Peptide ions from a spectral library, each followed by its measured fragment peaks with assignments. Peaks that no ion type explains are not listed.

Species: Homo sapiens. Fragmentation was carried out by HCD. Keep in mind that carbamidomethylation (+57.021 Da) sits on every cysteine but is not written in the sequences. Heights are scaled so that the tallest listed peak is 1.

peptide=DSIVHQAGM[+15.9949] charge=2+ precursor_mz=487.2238
[
(110.071,0.367) (imm. H);
(159.076,0.408) (y2-64);
(166.053,0.820) (y1);
(175.071,0.563) (a2);
(203.066,0.382) (b2);
(223.075,0.716) (y2);
(237.134,0.205) (VH internal);
(266.124,0.283) (HQ internal);
(298.139,0.531) (b3-18);
(316.149,0.201) (b3);
(365.194,0.281) (VHQ internal);
(386.194,0.165) (y7(2+));
(404.158,0.124) (y4-18);
(422.171,0.289) (y4);
(436.228,0.139) (VHQA internal);
(495.232,0.292) (y5-64);
(552.278,0.173) (b5);
(559.229,0.616) (y5);
(594.299,0.254) (y6-64);
(658.296,1.000) (y6);
(680.334,0.315) (b6);
(707.385,0.118) (y7-64);
(733.364,0.118) (b7-18);
(751.371,0.289) (b7);
(771.379,0.385) (y7);
(808.396,0.336) (b8)
]
Certainty: 99%

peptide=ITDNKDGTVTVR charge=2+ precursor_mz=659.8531
[
(175.119,0.223) (y1);
(187.144,0.235) (a2);
(197.128,0.057) (b2-18);
(215.139,0.128) (b2);
(217.082,0.076) (TD internal);
(243.145,0.086) (NK internal);
(331.126,0.055) (TDN internal);
(358.172,0.058) (DNK internal);
(375.235,0.107) (y3);
(438.251,0.090) (y8(2+));
(474.304,0.092) (y4);
(486.758,0.061) (y9-17(2+));
(495.273,0.142) (y9(2+));
(544.273,0.070) (y10-17(2+));
(552.787,0.154) (y10(2+));
(575.352,0.072) (y5);
(594.800,0.143) (y11-17(2+));
(603.310,0.267) (y11(2+));
(632.374,0.746) (y6);
(651.340,0.085) (precursor-17(2+));
(747.400,1.000) (y7);
(875.494,0.207) (y8);
(972.516,0.054) (y9-17);
(989.538,0.193) (y9);
(1087.537,0.067) (y10-17);
(1104.565,0.268) (y10);
(1188.595,0.071) (y11-17);
(1205.614,0.160) (y11)
]
Certainty: 99%

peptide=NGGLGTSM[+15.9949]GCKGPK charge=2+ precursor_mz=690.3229
[
(172.071,0.606) (b2);
(212.066,0.075) (b3-17);
(229.092,1.000) (b3);
(244.165,0.099) (y2);
(301.186,0.219) (y3);
(314.180,0.097) (a4);
(342.177,0.132) (b4);
(382.170,0.055) (b5-17);
(429.281,0.061) (y4);
(487.740,0.095) (y10-64(2+));
(491.228,0.062) (y9(2+));
(519.737,0.249) (y10(2+));
(544.281,0.065) (y11-64(2+));
(572.792,0.079) (y12-64(2+));
(576.278,0.117) (y11(2+));
(601.303,0.088) (y13-64(2+));
(604.792,0.186) (y12(2+));
(624.299,0.069) (y13-18(2+));
(633.302,0.187) (y13(2+));
(646.333,0.188) (y6);
(658.323,0.395) (precursor-64(2+));
(681.323,0.135) (precursor-18(2+));
(681.812,0.262) (precursor-17(2+));
(729.368,0.076) (y7-64);
(793.369,0.093) (y7);
(816.402,0.187) (y8-64);
(880.398,0.294) (y8);
(917.450,0.120) (y9-64);
(974.470,0.511) (y10-64);
(981.445,0.212) (y9);
(1020.456,0.068) (y10-18);
(1038.467,0.736) (y10);
(1087.555,0.055) (y11-64);
(1151.546,0.081) (y11)
]
Certainty: 99%

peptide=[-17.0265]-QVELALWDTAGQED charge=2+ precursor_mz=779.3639
[
(134.046,0.084) (y1);
(159.093,0.053) (imm. W);
(183.114,0.081) (a2);
(186.089,0.104) (GQ internal);
(211.109,0.135) (b2);
(243.136,0.070) (EL internal);
(245.079,0.379) (y2-18);
(257.128,0.049) (AGQ internal);
(258.109,0.026) (QE internal);
(263.089,0.121) (y2);
(302.116,0.029) (WD internal);
(312.157,0.030) (a3);
(315.132,0.050) (GQE internal);
(340.153,0.433) (b3);
(358.175,0.050) (TAGQ internal);
(373.139,0.086) (y3-18);
(391.149,0.049) (y3);
(425.242,0.234) (a4);
(431.146,0.077) (y4-17);
(448.170,0.065) (y4);
(453.238,1.000) (b4);
(519.212,0.031) (y5);
(524.276,0.984) (b5);
(602.248,0.065) (y6-18);
(620.258,0.067) (y6);
(637.361,0.242) (b6);
(823.441,0.092) (b7);
(921.368,0.078) (y8)
]
Certainty: 99%

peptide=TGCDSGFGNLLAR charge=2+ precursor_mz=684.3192
[
(120.081,0.116) (imm. F);
(131.081,0.117) (a2);
(133.043,0.884) (imm. C(cam));
(159.076,0.261) (b2);
(175.119,0.332) (y1);
(218.059,0.111) (GC internal);
(246.156,0.319) (y2);
(248.069,0.051) (CD-28 internal);
(276.064,0.284) (CD internal);
(285.155,0.047) (GNL internal);
(291.112,0.084) (a3);
(319.106,0.168) (b3);
(333.086,0.117) (GCD internal);
(342.213,0.042) (y3-17);
(359.239,0.226) (y3);
(363.096,0.106) (CDS internal);
(420.118,0.048) (GCDS internal);
(434.133,0.097) (b4);
(472.323,0.122) (y4);
(586.366,0.105) (y5);
(643.388,0.784) (y6);
(790.457,0.386) (y7);
(847.478,0.874) (y8);
(916.500,0.055) (y9-18);
(934.511,1.000) (y9);
(1031.526,0.097) (y10-18);
(1049.536,0.839) (y10);
(1209.566,0.098) (y11);
(1266.587,0.073) (y12)
]
Certainty: 99%

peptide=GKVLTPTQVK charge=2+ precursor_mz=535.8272
[
(129.102,0.100) (y1-18);
(130.086,0.075) (y1-17);
(147.113,0.099) (y1);
(185.165,0.844) (VL-28 internal);
(187.144,0.083) (LT-28 internal);
(199.107,0.052) (TP internal);
(213.160,0.567) (VL internal);
(215.139,0.071) (LT internal);
(230.114,0.044) (TQ internal);
(286.673,0.150) (y5(2+));
(309.156,0.069) (PTQ-18 internal);
(314.207,0.112) (VLT internal);
(327.166,0.125) (PTQ internal);
(328.193,0.268) (y6-18(2+));
(337.198,0.131) (y6(2+));
(357.212,0.053) (y3-17);
(374.239,0.052) (y3);
(384.734,0.160) (y7-18(2+));
(426.234,0.101) (PTQV internal);
(428.215,0.070) (TPTQ internal);
(434.268,0.258) (y8-18(2+));
(475.288,0.126) (y4);
(554.327,0.046) (y5-18);
(572.340,0.711) (y5);
(655.377,0.088) (y6-18);
(673.387,1.000) (y6);
(768.461,0.057) (y7-18);
(786.471,0.146) (y7);
(885.540,0.328) (y8)
]
Certainty: 90%